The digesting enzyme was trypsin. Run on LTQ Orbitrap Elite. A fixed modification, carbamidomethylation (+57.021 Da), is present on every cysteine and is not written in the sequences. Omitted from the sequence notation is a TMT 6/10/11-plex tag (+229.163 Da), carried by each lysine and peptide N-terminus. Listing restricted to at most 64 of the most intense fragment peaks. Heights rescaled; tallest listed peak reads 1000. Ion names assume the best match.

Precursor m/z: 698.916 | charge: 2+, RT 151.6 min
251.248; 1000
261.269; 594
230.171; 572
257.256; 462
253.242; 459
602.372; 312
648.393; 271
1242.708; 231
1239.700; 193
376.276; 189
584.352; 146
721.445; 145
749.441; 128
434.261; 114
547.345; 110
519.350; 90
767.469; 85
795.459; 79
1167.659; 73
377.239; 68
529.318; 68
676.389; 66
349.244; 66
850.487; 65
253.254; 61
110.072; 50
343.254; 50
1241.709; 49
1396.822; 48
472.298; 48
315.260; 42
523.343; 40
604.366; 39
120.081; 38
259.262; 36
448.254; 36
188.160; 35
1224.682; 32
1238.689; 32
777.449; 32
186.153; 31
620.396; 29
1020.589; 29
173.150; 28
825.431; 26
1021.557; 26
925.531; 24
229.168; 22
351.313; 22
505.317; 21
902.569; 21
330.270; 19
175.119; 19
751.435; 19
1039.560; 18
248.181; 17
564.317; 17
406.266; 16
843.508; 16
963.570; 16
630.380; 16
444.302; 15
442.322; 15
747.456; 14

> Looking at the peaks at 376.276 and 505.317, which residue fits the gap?
Difference 129.041, in line with glutamate (E) (residue mass 129.043).

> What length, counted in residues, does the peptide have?
It contains 8 residues.

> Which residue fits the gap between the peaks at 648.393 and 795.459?
The residue matching the gap of 147.066 is phenylalanine (F), residue mass 147.068.

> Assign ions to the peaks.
{"230.17": "cleaved tag", "602.37": "y(3)", "648.39": "b(4)", "376.28": "y(1)", "749.44": "y(4)", "434.26": "b(2)", "547.35": "b(3)", "519.35": "a(3)", "767.47": "a(5)", "795.46": "b(5)", "377.24": "b(1)", "349.24": "a(1)", "850.49": "y(5)", "1396.82": "p", "120.08": "Imm-F", "777.45": "b(5)-H2O", "620.40": "a(4)", "1020.59": "y(7)", "1021.56": "b(7)", "505.32": "y(2)", "406.27": "a(2)", "963.57": "y(6)", "630.38": "b(4)-H2O"}

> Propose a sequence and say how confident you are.
FGLTFPEK, confident